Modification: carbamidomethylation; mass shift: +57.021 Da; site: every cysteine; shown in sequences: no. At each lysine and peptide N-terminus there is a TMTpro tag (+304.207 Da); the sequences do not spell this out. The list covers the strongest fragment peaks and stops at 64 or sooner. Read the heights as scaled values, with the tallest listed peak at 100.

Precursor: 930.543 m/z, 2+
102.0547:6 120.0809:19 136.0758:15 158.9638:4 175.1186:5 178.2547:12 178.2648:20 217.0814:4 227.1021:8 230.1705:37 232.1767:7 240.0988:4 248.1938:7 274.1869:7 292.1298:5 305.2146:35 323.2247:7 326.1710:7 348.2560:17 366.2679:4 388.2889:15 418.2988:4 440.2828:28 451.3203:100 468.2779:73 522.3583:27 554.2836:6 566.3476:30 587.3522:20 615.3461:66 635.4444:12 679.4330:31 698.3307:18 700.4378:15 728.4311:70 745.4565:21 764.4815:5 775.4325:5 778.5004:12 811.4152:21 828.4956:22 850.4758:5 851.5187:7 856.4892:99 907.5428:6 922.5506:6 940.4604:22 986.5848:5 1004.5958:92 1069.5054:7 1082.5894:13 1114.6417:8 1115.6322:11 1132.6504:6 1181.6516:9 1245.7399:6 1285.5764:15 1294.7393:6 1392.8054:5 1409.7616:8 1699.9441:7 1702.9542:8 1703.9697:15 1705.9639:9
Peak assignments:
102.0547 → E immonium
120.0809 → F immonium
136.0758 → Y immonium
227.1021 → internal PE
305.2146 → tag ion
326.1710 → internal PEV
440.2828 → a1
451.3203 → y1
468.2779 → b1
554.2836 → internal PEVLD
566.3476 → y2
587.3522 → a2
615.3461 → b2
679.4330 → y3
700.4378 → a3
728.4311 → b3
778.5004 → y4
828.4956 → a4
856.4892 → b4
907.5428 → y5
986.5848 → y6-H2O
1004.5958 → y6
1082.5894 → b6
1114.6417 → y7-H2O
1115.6322 → y7-NH3
1132.6504 → y7
1181.6516 → b7
1245.7399 → y8
1294.7393 → b8
1392.8054 → y9
1409.7616 → b9
Candidate peptides:
1. YFLQPEVLDK | near certain, 99%
Intensity explained: 69%
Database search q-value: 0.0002
Protein match: Neutral cholesterol ester hydrolase 1 (Nceh1, Q8BLF1)
Location: 168-177
Organism: Mus musculus
Measured neutral mass: 1859.071 Da
Order taken from the database: none

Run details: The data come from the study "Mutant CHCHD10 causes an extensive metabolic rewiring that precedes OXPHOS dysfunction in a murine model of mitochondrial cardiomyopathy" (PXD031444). Sample species: Mus musculus. The sample: material: heart. Peptides were generated by digestion with trypsin. Acquisition details: instrument Orbitrap Fusion Lumos, fragmentation HCD.